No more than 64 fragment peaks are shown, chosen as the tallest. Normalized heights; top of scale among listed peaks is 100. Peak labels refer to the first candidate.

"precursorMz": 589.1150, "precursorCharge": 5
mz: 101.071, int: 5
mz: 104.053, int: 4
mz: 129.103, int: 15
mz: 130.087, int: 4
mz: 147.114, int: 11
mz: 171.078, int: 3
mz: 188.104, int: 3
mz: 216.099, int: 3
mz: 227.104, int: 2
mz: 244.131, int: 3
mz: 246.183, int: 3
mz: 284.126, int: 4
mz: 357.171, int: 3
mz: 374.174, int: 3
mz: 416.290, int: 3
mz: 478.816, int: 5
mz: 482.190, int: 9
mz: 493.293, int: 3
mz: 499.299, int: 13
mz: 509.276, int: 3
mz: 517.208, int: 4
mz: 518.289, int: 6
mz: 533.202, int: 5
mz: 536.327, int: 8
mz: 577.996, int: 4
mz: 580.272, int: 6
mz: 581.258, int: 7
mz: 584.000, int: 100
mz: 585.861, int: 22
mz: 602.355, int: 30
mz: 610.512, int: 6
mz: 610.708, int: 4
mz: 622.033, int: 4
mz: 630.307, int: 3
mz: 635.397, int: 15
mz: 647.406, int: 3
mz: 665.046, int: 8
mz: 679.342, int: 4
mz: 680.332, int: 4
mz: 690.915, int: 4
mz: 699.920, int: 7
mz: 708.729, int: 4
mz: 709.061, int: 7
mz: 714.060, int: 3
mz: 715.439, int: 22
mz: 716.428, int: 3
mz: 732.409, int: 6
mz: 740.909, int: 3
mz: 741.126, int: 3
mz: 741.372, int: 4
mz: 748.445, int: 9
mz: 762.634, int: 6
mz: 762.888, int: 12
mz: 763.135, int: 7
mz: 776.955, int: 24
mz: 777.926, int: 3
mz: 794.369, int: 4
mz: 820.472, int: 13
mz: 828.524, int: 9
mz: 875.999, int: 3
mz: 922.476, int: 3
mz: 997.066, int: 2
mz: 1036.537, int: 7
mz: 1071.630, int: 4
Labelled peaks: [(101.071, "imm. Q"), (104.053, "imm. M"), (129.103, "y1-H2O"), (130.087, "y1-NH3"), (147.114, "y1"), (533.202, "b4"), (622.033, "y17³⁺"), (647.406, "y6"), (665.046, "y18³⁺"), (708.729, "y19³⁺"), (709.061, "y19³⁺ 13C"), (732.409, "y20³⁺"), (875.999, "y16²⁺"), (997.066, "y18²⁺")]
Call: M[Oxidation]QEQITAMELQNLREAIAAHTLSAKK 0.55 / MQEQITAM[Oxidation]ELQNLREAIAAHTLSAKK 0.30
Protein: Ferritin-related protein (DEACI_2869, A0A8S0XC94)
Organism: Acididesulfobacillus acetoxydans
Probably mixed in: QSGPEVVDKLLGEGLVK/3 at m/z 590.00, with b2 216.099, y2 246.183, y4 416.290, y6 602.355, y7 715.439, y8 828.524

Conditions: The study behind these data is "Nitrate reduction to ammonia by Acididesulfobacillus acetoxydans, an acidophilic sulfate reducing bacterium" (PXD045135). Organism(s): Acididesulfobacillus acetoxydans. Conditions of this sample: strain: DSM 29876; material: cells; medium: anoxic basal medium with glycerol and yeast extract; time: mid-exponential phase; treatment: sulfate as electron acceptor (20 mM sulfate). Protease used: trypsin. Run on Orbitrap Exploris 480, fragmented with HCD.